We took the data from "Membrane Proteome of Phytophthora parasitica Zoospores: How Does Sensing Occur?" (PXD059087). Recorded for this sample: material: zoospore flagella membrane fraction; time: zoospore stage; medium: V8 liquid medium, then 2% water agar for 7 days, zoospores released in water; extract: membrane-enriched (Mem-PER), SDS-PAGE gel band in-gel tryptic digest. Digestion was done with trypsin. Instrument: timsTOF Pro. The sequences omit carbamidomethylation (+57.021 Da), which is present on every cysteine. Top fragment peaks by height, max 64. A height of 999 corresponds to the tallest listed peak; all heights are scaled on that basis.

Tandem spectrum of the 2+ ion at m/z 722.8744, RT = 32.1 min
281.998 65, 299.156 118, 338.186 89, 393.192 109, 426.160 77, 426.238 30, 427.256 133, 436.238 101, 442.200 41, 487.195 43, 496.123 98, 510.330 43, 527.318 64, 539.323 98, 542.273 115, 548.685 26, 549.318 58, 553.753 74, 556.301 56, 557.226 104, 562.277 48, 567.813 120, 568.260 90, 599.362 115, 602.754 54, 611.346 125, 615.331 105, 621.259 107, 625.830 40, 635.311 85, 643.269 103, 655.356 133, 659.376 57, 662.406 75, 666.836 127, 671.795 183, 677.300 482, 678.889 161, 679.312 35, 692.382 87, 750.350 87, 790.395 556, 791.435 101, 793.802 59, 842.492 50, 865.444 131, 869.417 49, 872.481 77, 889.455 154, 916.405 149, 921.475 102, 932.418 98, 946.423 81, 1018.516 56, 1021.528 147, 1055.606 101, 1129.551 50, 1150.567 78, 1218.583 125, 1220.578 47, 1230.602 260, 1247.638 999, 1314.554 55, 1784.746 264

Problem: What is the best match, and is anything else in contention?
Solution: LIAEEVLDNCLR
Chance of being right: 0.99

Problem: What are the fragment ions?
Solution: 562.277 is y4, 677.300 is y5, 790.395 is y6, 889.455 is y7, 1018.516 is y8, 1218.583 is y10, 427.256 is b4, 556.301 is b5, 655.356 is b6, 1129.551 is y9-H2O

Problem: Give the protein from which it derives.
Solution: protein-serine/threonine phosphatase (L914_06129, W2NNX9), residues 270 to 281 (not unique: other genes encoding it, 1).